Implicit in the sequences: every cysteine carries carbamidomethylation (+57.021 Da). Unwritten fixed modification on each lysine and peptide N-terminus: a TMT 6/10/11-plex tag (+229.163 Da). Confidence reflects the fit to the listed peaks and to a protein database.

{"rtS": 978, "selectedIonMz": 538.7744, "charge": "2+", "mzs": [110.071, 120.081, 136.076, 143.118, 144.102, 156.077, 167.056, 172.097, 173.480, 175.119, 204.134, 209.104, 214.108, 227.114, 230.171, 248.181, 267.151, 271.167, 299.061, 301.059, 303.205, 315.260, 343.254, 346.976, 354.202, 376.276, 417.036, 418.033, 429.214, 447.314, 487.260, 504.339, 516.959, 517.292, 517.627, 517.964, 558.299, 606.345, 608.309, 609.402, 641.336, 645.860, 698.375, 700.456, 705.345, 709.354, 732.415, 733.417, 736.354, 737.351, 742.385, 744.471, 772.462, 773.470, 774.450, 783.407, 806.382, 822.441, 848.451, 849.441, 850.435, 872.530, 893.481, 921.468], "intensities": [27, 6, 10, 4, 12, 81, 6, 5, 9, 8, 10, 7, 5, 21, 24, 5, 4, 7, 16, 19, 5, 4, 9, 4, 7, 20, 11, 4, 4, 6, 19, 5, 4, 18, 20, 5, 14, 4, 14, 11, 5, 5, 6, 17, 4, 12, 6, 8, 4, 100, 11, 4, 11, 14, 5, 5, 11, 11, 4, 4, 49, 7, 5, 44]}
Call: FCAEIAH
Reliability: 0.80
Measured neutral mass: 1075.534 Da
Peak labels: 110.071 immonium H | 120.081 immonium F | 156.077 y1 | 209.104 y2-H2O | 227.114 y2 | 230.171 whole tag | 608.309 b3 | 709.354 a4 | 737.351 b4 | 822.441 a5 | 850.435 b5 | 893.481 a6 | 921.468 b6

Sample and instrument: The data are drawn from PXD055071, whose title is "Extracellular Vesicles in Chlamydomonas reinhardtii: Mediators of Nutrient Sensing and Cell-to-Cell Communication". Organism(s): Chlamydomonas reinhardtii. Sample conditions: material: extracellular vesicles from culture medium. Digest: trypsin. Recorded with HCD fragmentation (instrument: Orbitrap Fusion).